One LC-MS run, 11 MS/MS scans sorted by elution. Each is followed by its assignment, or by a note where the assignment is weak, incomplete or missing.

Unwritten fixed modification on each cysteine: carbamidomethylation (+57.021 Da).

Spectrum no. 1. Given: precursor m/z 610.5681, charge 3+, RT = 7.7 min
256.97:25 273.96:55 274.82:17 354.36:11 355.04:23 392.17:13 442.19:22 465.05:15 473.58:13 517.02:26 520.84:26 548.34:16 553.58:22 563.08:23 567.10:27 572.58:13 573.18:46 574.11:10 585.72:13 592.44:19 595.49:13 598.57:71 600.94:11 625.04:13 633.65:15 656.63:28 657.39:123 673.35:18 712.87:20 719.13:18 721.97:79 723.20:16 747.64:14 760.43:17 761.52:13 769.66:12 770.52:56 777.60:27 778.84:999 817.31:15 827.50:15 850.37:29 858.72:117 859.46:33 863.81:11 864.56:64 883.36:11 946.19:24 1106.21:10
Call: LCNESGECCGN(+0.98)GCRR - very likely
Calculated monoisotopic mass: 1828.6709 Da | Backbone bonds with an ion: 5 of 14 | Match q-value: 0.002
Identified fragments:
256.97 25 unassigned
273.96 55 b2
274.82 17 unassigned
354.36 11 unassigned
355.04 23 unassigned
392.17 13 unassigned
442.19 22 unassigned
465.05 15 unassigned
473.58 13 unassigned
517.02 26 b4
520.84 26 y8^2
548.34 16 unassigned
553.58 22 unassigned
563.08 23 unassigned
567.10 27 unassigned
572.58 13 unassigned
573.18 46 y14^3
574.11 10 unassigned
585.72 13 unassigned
592.44 19 unassigned
595.49 13 unassigned
598.57 71 unassigned
600.94 11 unassigned
625.04 13 unassigned
633.65 15 unassigned
656.63 28 unassigned
657.39 123 y11^2
673.35 18 unassigned
712.87 20 y12-H2O^2
719.13 18 unassigned
721.97 79 y12^2
723.20 16 unassigned
747.64 14 unassigned
760.43 17 unassigned
761.52 13 unassigned
769.66 12 unassigned
770.52 56 unassigned
777.60 27 unassigned
778.84 999 y13^2
817.31 15 unassigned
827.50 15 unassigned
850.37 29 unassigned
858.72 117 y14^2
859.46 33 unassigned
863.81 11 unassigned
864.56 64 unassigned
883.36 11 unassigned
946.19 24 unassigned
1106.21 10 unassigned

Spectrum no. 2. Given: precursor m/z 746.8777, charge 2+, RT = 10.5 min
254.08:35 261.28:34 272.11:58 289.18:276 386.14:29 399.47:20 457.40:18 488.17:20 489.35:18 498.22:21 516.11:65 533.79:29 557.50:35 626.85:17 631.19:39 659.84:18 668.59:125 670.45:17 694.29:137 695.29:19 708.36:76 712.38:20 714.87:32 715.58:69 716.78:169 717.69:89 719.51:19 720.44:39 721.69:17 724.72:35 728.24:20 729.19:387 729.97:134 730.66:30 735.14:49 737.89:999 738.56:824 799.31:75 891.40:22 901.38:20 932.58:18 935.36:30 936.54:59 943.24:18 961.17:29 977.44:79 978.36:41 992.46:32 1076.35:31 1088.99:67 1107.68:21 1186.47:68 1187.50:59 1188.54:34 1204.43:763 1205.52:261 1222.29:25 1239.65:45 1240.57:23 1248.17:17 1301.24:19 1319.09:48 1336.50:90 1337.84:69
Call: RPYVPGQHGPN(+0.98)NR - likely or RPYVPGQ(+0.98)HGPNNR - long shot
The site of the modification is ambiguous.
Identified fragments (top candidate):
254.08 35 b2
261.28 34 unassigned
272.11 58 y2-NH3
289.18 276 y2
386.14 29 y3-H2O
399.47 20 unassigned
457.40 18 unassigned
488.17 20 unassigned
489.35 18 unassigned
498.22 21 b4-H2O
516.11 65 b4
533.79 29 unassigned
557.50 35 unassigned
626.85 17 unassigned
631.19 39 unassigned
659.84 18 unassigned
668.59 125 y12^2
670.45 17 unassigned
694.29 137 unassigned
695.29 19 unassigned
708.36 76 unassigned
712.38 20 unassigned
714.87 32 unassigned
715.58 69 unassigned
716.78 169 unassigned
717.69 89 unassigned
719.51 19 unassigned
720.44 39 unassigned
721.69 17 unassigned
724.72 35 unassigned
728.24 20 unassigned
729.19 387 unassigned
729.97 134 unassigned
730.66 30 unassigned
735.14 49 unassigned
737.89 999 prec-H2O^2
738.56 824 unassigned
799.31 75 unassigned
891.40 22 unassigned
901.38 20 unassigned
932.58 18 unassigned
935.36 30 b8
936.54 59 unassigned
943.24 18 unassigned
961.17 29 unassigned
977.44 79 y9
978.36 41 y9 isotope
992.46 32 b9
1076.35 31 y10
1088.99 67 unassigned
1107.68 21 unassigned
1186.47 68 b11-H2O
1187.50 59 unassigned
1188.54 34 unassigned
1204.43 763 b11
1205.52 261 b11 isotope
1222.29 25 unassigned
1239.65 45 y11
1240.57 23 y11 isotope
1248.17 17 unassigned
1301.24 19 unassigned
1319.09 48 unassigned
1336.50 90 y12
1337.84 69 unassigned

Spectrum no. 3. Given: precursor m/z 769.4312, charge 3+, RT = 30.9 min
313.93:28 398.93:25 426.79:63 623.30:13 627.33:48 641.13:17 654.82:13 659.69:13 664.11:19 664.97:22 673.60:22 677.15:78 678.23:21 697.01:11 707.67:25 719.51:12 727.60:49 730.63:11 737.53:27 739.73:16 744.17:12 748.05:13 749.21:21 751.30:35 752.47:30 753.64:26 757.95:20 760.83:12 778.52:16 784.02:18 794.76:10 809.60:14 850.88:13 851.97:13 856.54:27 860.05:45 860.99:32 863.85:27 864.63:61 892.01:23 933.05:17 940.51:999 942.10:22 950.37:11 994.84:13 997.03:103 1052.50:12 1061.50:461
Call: AIEIPAGVTVTQQGNAVT(+27.99)VKGPK - long shot or AIEIPAGVTVT(+27.99)QQGNAVTVKGPK - long shot
The site of the modification is ambiguous.
Identified fragments (top candidate):
313.93 28 b3
398.93 25 unassigned
426.79 63 unassigned
623.30 13 unassigned
627.33 48 unassigned
641.13 17 unassigned
654.82 13 unassigned
659.69 13 unassigned
664.11 19 unassigned
664.97 22 y20^3
673.60 22 unassigned
677.15 78 unassigned
678.23 21 unassigned
697.01 11 unassigned
707.67 25 unassigned
719.51 12 unassigned
727.60 49 y14^2
730.63 11 unassigned
737.53 27 unassigned
739.73 16 unassigned
744.17 12 unassigned
748.05 13 unassigned
749.21 21 unassigned
751.30 35 b8
752.47 30 unassigned
753.64 26 unassigned
757.95 20 unassigned
760.83 12 unassigned
778.52 16 unassigned
784.02 18 unassigned
794.76 10 unassigned
809.60 14 unassigned
850.88 13 unassigned
851.97 13 unassigned
856.54 27 y17^2
860.05 45 unassigned
860.99 32 unassigned
863.85 27 unassigned
864.63 61 unassigned
892.01 23 y18^2
933.05 17 unassigned
940.51 999 y19^2
942.10 22 unassigned
950.37 11 unassigned
994.84 13 unassigned
997.03 103 y20^2
1052.50 12 unassigned
1061.50 461 y21^2

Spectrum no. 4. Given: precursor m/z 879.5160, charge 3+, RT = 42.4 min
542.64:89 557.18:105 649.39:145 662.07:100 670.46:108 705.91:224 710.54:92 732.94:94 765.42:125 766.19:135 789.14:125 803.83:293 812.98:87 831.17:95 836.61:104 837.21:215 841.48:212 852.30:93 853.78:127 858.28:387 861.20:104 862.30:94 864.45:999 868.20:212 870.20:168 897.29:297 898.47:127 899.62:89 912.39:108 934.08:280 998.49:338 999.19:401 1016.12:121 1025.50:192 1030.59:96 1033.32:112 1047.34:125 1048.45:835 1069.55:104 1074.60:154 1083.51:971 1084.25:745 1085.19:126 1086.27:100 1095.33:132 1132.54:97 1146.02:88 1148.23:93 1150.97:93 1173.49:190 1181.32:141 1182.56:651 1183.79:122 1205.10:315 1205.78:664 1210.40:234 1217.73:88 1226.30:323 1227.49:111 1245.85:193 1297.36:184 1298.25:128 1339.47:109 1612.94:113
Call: NLDKAVEELTLISGQKPVIT(+27.99)LAKK - likely
Identified fragments:
542.64 89 unassigned
557.18 105 b10^2
649.39 145 y12^2
662.07 100 unassigned
670.46 108 b12^2
705.91 224 y13^2
710.54 92 unassigned
732.94 94 unassigned
765.42 125 y21^3
766.19 135 unassigned
789.14 125 unassigned
803.83 293 y22^3 or y15-H2O^2
812.98 87 y15^2
831.17 95 unassigned
836.61 104 unassigned
837.21 215 unassigned
841.48 212 y23^3
852.30 93 unassigned
853.78 127 unassigned
858.28 387 unassigned
861.20 104 unassigned
862.30 94 unassigned
864.45 999 unassigned
868.20 212 unassigned
870.20 168 b16^2
897.29 297 y8
898.47 127 y8 isotope
899.62 89 unassigned
912.39 108 unassigned
934.08 280 y17^2
998.49 338 y18^2
999.19 401 unassigned
1016.12 121 unassigned
1025.50 192 y9
1030.59 96 unassigned
1033.32 112 unassigned
1047.34 125 unassigned
1048.45 835 y19^2
1069.55 104 unassigned
1074.60 154 unassigned
1083.51 971 y20^2
1084.25 745 unassigned
1085.19 126 unassigned
1086.27 100 unassigned
1095.33 132 b10-H2O
1132.54 97 unassigned
1146.02 88 b21^2
1148.23 93 unassigned
1150.97 93 unassigned
1173.49 190 unassigned
1181.32 141 b22^2
1182.56 651 unassigned
1183.79 122 unassigned
1205.10 315 y22^2
1205.78 664 unassigned
1210.40 234 y11
1217.73 88 unassigned
1226.30 323 b11
1227.49 111 b11 isotope
1245.85 193 b23^2
1297.36 184 y12
1298.25 128 y12 isotope
1339.47 109 b12
1612.94 113 unassigned

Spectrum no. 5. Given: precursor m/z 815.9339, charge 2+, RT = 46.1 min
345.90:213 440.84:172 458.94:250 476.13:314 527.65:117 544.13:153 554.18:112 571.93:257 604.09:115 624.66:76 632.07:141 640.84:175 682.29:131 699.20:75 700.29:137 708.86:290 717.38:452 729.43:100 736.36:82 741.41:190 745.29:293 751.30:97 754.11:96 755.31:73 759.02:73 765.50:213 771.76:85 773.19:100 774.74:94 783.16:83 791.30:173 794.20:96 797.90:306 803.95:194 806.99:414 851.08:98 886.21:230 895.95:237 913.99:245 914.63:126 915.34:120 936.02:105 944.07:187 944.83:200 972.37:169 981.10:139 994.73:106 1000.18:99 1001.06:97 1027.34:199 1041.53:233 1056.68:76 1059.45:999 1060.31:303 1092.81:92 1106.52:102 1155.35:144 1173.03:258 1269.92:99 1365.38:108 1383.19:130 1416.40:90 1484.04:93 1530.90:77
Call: unknown

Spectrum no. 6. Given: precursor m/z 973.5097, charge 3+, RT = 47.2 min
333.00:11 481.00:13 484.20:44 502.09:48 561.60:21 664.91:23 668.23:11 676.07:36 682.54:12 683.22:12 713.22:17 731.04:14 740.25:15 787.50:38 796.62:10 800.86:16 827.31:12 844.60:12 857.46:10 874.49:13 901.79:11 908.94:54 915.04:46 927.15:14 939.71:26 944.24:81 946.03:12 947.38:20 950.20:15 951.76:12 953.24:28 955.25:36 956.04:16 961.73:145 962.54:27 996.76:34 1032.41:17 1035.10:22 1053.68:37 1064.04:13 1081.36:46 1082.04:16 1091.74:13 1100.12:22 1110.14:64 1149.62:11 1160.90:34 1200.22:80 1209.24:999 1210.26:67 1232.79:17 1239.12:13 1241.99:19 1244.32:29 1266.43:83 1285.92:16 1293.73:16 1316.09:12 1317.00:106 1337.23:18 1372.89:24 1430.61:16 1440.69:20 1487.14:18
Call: ASQTNPTGGILEEAAPIHVS(+27.99)NIMLIDAK - long shot
Identified fragments:
333.00 11 unassigned
481.00 13 unassigned
484.20 44 b5-H2O
502.09 48 b5
561.60 21 unassigned
664.91 23 y18^3
668.23 11 unassigned
676.07 36 unassigned
682.54 12 unassigned
683.22 12 unassigned
713.22 17 unassigned
731.04 14 unassigned
740.25 15 unassigned
787.50 38 unassigned
796.62 10 unassigned
800.86 16 unassigned
827.31 12 unassigned
844.60 12 unassigned
857.46 10 unassigned
874.49 13 unassigned
901.79 11 unassigned
908.94 54 unassigned
915.04 46 unassigned
927.15 14 unassigned
939.71 26 unassigned
944.24 81 b19^2
946.03 12 unassigned
947.38 20 unassigned
950.20 15 unassigned
951.76 12 unassigned
953.24 28 unassigned
955.25 36 unassigned
956.04 16 unassigned
961.73 145 unassigned
962.54 27 unassigned
996.76 34 y18^2
1032.41 17 unassigned
1035.10 22 unassigned
1053.68 37 unassigned
1064.04 13 unassigned
1081.36 46 unassigned
1082.04 16 unassigned
1091.74 13 unassigned
1100.12 22 unassigned
1110.14 64 y21^2
1149.62 11 unassigned
1160.90 34 y22^2
1200.22 80 y23-H2O^2
1209.24 999 y23^2
1210.26 67 unassigned
1232.79 17 unassigned
1239.12 13 unassigned
1241.99 19 unassigned
1244.32 29 unassigned
1266.43 83 y24^2
1285.92 16 unassigned
1293.73 16 unassigned
1316.09 12 unassigned
1317.00 106 y25^2
1337.23 18 unassigned
1372.89 24 unassigned
1430.61 16 unassigned
1440.69 20 unassigned
1487.14 18 unassigned

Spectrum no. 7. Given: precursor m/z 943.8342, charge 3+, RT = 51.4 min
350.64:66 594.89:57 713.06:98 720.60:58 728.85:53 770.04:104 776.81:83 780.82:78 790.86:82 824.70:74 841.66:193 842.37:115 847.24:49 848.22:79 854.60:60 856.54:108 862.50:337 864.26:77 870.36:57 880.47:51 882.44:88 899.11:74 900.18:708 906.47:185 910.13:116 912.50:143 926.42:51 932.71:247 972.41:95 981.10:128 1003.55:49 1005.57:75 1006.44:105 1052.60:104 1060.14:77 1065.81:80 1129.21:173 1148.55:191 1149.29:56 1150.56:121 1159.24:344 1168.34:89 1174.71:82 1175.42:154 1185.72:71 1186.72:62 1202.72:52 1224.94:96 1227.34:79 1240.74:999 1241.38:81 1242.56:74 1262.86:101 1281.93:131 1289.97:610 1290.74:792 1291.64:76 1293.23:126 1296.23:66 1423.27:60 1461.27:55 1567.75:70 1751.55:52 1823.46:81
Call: unassigned

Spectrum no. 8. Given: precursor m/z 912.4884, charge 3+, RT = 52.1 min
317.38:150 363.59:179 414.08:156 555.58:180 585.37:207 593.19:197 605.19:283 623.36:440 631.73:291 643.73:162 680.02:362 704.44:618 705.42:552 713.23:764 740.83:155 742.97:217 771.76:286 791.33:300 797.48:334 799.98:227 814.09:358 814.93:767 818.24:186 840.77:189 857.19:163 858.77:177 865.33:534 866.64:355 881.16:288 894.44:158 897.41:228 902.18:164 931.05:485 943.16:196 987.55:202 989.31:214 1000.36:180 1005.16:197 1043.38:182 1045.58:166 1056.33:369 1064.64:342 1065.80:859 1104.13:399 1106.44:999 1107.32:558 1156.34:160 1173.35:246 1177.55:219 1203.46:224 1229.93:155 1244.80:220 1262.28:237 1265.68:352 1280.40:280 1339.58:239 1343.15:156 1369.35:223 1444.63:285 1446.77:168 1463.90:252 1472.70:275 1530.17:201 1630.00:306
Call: ISKTDPLFTAIGDLGVTVSDVNQSTR picked at isotope +1 - near certain
Calculated monoisotopic mass: 2733.4185 Da | Backbone bonds with an ion: 10 of 25 | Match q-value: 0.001
Identified fragments:
317.38 150 unassigned
363.59 179 unassigned
414.08 156 unassigned
555.58 180 unassigned
585.37 207 unassigned
593.19 197 unassigned
605.19 283 y5
623.36 440 unassigned
631.73 291 y12^2
643.73 162 unassigned
680.02 362 unassigned
704.44 618 y6
705.42 552 unassigned
713.23 764 unassigned
740.83 155 unassigned
742.97 217 unassigned
771.76 286 unassigned
791.33 300 unassigned
797.48 334 unassigned
799.98 227 unassigned
814.09 358 unassigned
814.93 767 b16^2
818.24 186 unassigned
840.77 189 unassigned
857.19 163 unassigned
858.77 177 unassigned
865.33 534 b17^2
866.64 355 y17^2
881.16 288 unassigned
894.44 158 unassigned
897.41 228 unassigned
902.18 164 unassigned
931.05 485 unassigned
943.16 196 unassigned
987.55 202 unassigned
989.31 214 unassigned
1000.36 180 unassigned
1005.16 197 unassigned
1043.38 182 unassigned
1045.58 166 unassigned
1056.33 369 unassigned
1064.64 342 unassigned
1065.80 859 b21^2
1104.13 399 unassigned
1106.44 999 y10
1107.32 558 y10 isotope
1156.34 160 unassigned
1173.35 246 unassigned
1177.55 219 b23-H2O^2
1203.46 224 y23^2
1229.93 155 b24^2
1244.80 220 b12
1262.28 237 unassigned
1265.68 352 unassigned
1280.40 280 b25^2
1339.58 239 unassigned
1343.15 156 unassigned
1369.35 223 unassigned
1444.63 285 unassigned
1446.77 168 unassigned
1463.90 252 unassigned
1472.70 275 b14
1530.17 201 unassigned
1630.00 306 unassigned

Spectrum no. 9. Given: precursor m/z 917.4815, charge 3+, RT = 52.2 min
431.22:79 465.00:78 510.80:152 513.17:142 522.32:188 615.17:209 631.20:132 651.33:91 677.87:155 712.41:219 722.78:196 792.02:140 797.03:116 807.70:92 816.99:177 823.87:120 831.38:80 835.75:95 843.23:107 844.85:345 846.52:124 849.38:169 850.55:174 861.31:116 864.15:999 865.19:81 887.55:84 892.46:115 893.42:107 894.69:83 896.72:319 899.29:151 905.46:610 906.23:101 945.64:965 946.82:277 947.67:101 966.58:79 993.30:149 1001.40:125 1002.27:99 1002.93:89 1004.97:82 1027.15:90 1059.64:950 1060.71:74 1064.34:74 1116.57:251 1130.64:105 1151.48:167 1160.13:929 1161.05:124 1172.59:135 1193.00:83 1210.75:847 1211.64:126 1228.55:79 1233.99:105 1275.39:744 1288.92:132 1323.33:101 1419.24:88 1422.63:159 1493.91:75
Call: AEETSNDLYGSIDLVVDKLERQVR picked at isotope +1 - very likely
Calculated monoisotopic mass: 2748.3930 Da | Backbone bonds with an ion: 11 of 23 | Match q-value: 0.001
Identified fragments:
431.22 79 b4
465.00 78 y7^2
510.80 152 unassigned
513.17 142 unassigned
522.32 188 y8^2 or y13-H2O^3
615.17 209 b6-NH3
631.20 132 unassigned
651.33 91 unassigned
677.87 155 y11^2
712.41 219 unassigned
722.78 196 unassigned
792.02 140 y13^2
797.03 116 unassigned
807.70 92 y21^3
816.99 177 unassigned
823.87 120 unassigned
831.38 80 unassigned
835.75 95 y14^2
843.23 107 unassigned
844.85 345 unassigned
846.52 124 unassigned
849.38 169 unassigned
850.55 174 y22^3
861.31 116 unassigned
864.15 999 y15^2
865.19 81 unassigned
887.55 84 unassigned
892.46 115 unassigned
893.42 107 unassigned
894.69 83 unassigned
896.72 319 unassigned
899.29 151 unassigned
905.46 610 unassigned
906.23 101 unassigned
945.64 965 y16^2
946.82 277 unassigned
947.67 101 unassigned
966.58 79 b18-H2O^2
993.30 149 unassigned
1001.40 125 unassigned
1002.27 99 unassigned
1002.93 89 unassigned
1004.97 82 unassigned
1027.15 90 unassigned
1059.64 950 y18^2
1060.71 74 unassigned
1064.34 74 unassigned
1116.57 251 y19^2
1130.64 105 unassigned
1151.48 167 unassigned
1160.13 929 y20^2
1161.05 124 unassigned
1172.59 135 unassigned
1193.00 83 unassigned
1210.75 847 y21^2
1211.64 126 unassigned
1228.55 79 unassigned
1233.99 105 unassigned
1275.39 744 y22^2
1288.92 132 unassigned
1323.33 101 unassigned
1419.24 88 unassigned
1422.63 159 unassigned
1493.91 75 unassigned

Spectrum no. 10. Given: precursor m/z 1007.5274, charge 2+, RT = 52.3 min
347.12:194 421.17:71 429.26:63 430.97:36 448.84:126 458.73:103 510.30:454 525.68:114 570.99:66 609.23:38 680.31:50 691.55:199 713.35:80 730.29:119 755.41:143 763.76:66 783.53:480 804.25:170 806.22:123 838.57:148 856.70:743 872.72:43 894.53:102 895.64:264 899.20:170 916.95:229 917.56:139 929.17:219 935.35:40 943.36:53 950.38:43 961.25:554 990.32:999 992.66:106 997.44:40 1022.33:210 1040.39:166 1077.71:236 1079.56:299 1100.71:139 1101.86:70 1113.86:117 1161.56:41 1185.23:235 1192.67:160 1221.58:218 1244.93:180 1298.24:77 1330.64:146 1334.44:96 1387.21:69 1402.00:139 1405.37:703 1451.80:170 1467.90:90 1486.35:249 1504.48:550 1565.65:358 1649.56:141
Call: STIFPQ(+0.98)FIGQTIAVYDGR - very likely
Calculated monoisotopic mass: 2013.0207 Da | Backbone bonds with an ion: 11 of 17 | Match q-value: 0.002
Identified fragments:
347.12 194 y3
421.17 71 a4
429.26 63 unassigned
430.97 36 b4-H2O
448.84 126 unassigned
458.73 103 unassigned
510.30 454 y4
525.68 114 unassigned
570.99 66 unassigned
609.23 38 y5
680.31 50 y6
691.55 199 unassigned
713.35 80 unassigned
730.29 119 unassigned
755.41 143 unassigned
763.76 66 unassigned
783.53 480 y14^2
804.25 170 b7-H2O
806.22 123 unassigned
838.57 148 unassigned
856.70 743 y15^2
872.72 43 unassigned
894.53 102 y8
895.64 264 unassigned
899.20 170 unassigned
916.95 229 unassigned
917.56 139 b8-H2O
929.17 219 unassigned
935.35 40 b8
943.36 53 unassigned
950.38 43 unassigned
961.25 554 unassigned
990.32 999 unassigned
992.66 106 b9
997.44 40 unassigned
1022.33 210 y9
1040.39 166 unassigned
1077.71 236 unassigned
1079.56 299 y10
1100.71 139 unassigned
1101.86 70 unassigned
1113.86 117 unassigned
1161.56 41 unassigned
1185.23 235 unassigned
1192.67 160 y11
1221.58 218 b11
1244.93 180 unassigned
1298.24 77 unassigned
1330.64 146 unassigned
1334.44 96 b12
1387.21 69 unassigned
1402.00 139 unassigned
1405.37 703 unassigned
1451.80 170 unassigned
1467.90 90 unassigned
1486.35 249 unassigned
1504.48 550 b14
1565.65 358 y14
1649.56 141 unassigned

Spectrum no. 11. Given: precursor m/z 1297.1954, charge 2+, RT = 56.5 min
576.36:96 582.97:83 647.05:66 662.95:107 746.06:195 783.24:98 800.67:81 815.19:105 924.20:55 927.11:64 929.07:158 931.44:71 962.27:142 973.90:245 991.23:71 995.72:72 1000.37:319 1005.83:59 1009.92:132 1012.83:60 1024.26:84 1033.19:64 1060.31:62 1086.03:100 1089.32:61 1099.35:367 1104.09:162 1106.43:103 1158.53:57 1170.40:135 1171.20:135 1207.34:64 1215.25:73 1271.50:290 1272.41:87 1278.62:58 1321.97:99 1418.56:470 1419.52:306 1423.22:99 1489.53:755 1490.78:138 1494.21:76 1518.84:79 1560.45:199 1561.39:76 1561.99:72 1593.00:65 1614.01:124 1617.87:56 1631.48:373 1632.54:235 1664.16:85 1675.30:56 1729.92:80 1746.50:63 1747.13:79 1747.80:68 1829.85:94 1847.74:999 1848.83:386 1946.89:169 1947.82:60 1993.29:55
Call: M(+31.99)LADLAVTDAAAFTAVAEQAKAALAK - very likely
Calculated monoisotopic mass: 2592.3469 Da | Backbone bonds with an ion: 12 of 25 | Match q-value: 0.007
Identified fragments:
576.36 96 unassigned
582.97 83 unassigned
647.05 66 b6
662.95 107 unassigned
746.06 195 b7
783.24 98 y8-NH3
800.67 81 unassigned
815.19 105 unassigned
924.20 55 y19^2
927.11 64 unassigned
929.07 158 y9
931.44 71 unassigned
962.27 142 b9
973.90 245 y20^2
991.23 71 unassigned
995.72 72 unassigned
1000.37 319 y10
1005.83 59 unassigned
1009.92 132 unassigned
1012.83 60 unassigned
1024.26 84 unassigned
1033.19 64 b10
1060.31 62 unassigned
1086.03 100 unassigned
1089.32 61 unassigned
1099.35 367 y11
1104.09 162 b11
1106.43 103 unassigned
1158.53 57 unassigned
1170.40 135 y12
1171.20 135 unassigned
1207.34 64 unassigned
1215.25 73 unassigned
1271.50 290 y13
1272.41 87 y13 isotope
1278.62 58 unassigned
1321.97 99 unassigned
1418.56 470 y14
1419.52 306 y14 isotope
1423.22 99 b14
1489.53 755 y15
1490.78 138 unassigned
1494.21 76 unassigned
1518.84 79 unassigned
1560.45 199 y16
1561.39 76 y16 isotope
1561.99 72 unassigned
1593.00 65 unassigned
1614.01 124 unassigned
1617.87 56 unassigned
1631.48 373 y17
1632.54 235 y17 isotope
1664.16 85 unassigned
1675.30 56 unassigned
1729.92 80 unassigned
1746.50 63 y18
1747.13 79 unassigned
1747.80 68 unassigned
1829.85 94 y19-H2O
1847.74 999 y19
1848.83 386 y19 isotope
1946.89 169 y20
1947.82 60 y20 isotope
1993.29 55 unassigned

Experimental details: The analysed material came from Trichococcus patagoniensis. Cleavage enzyme: trypsin. Fragmentation was carried out by CID, with LTQ Orbitrap as the instrument. Expect fragment mass errors of up to 0.5 m/z.